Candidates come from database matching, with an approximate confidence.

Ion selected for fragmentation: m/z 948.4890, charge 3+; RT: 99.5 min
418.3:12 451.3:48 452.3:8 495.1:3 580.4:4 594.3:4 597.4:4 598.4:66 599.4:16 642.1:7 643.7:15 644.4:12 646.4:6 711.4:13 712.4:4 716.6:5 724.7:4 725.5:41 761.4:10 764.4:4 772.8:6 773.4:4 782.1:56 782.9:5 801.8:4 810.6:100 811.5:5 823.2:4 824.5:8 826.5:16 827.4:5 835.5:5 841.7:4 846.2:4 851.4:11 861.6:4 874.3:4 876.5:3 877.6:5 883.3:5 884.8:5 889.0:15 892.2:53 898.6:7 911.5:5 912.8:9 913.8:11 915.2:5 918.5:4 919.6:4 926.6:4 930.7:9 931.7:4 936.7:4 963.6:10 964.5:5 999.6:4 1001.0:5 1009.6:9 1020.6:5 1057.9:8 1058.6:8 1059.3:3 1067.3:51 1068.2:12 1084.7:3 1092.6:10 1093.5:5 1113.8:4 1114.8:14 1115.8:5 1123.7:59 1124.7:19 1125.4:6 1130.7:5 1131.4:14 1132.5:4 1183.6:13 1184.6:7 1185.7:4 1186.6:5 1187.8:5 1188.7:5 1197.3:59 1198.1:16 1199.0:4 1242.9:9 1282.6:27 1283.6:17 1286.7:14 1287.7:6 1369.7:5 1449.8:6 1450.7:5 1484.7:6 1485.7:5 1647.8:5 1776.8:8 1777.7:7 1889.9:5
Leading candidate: (tmtpro)-IDIDN(deam)SGYVSDYELQDLFK(tmtpro)
Confidence: 0.98
Lower-ranked matches: nothing close
Modifications: a TMTpro tag on the N-terminus, deamidation on N5 and a TMTpro tag on K19 | Chemical formula: C116[13C]14H197N23[15N]4O43 | Theoretical neutral mass: 2842.4410 Da | Precursor mass error: +1.5 ppm | Bond coverage: 17 of 18 | Protein match: Plastin-1 (PLS1, Q14651) | Position in protein: 23-41 | Taxon: Homo sapiens | Measured neutral mass: 2842.445 Da
Matched peaks: 418.3 is b1; 451.3 is y1; 452.3 is y1 M+1; 580.4 is y2-H2O; 598.4 is y2; 599.4 is y2 M+1; 646.4 is b3; 711.4 is y3; 712.4 is y3 M+1; 761.4 is b4; 824.5 is b12++; 826.5 is y4; 827.4 is y4 M+1; 876.5 is b5; 889.0 is b13++; 912.8 is y12++; 963.6 is b6; 964.5 is b6 M+1; 1009.6 is b15++; 1020.6 is b7; 1067.3 is b16++; 1114.8 is b17-H2O++; 1123.7 is b17++; 1183.6 is b8; 1184.6 is b8 M+1; 1197.3 is b18++; 1282.6 is b9; 1283.6 is b9 M+1; 1369.7 is b10; 1484.7 is b11; 1485.7 is b11 M+1; 1647.8 is b12; 1776.8 is b13; 1777.7 is b13 M+1; 1889.9 is b14

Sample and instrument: The sample was sourced from Homo sapiens. Conditions of this sample: material: retina (macular punch inferior to fovea); mixed in multiplex: post-mortem interval 12 h and 18 h, 7 donors; fraction: high pH fraction 25% acetonitrile. Proteins were cut into peptides with trypsin. Instrument: Orbitrap Eclipse, CID. MS2 resolution: low (0.5 m/z tolerance).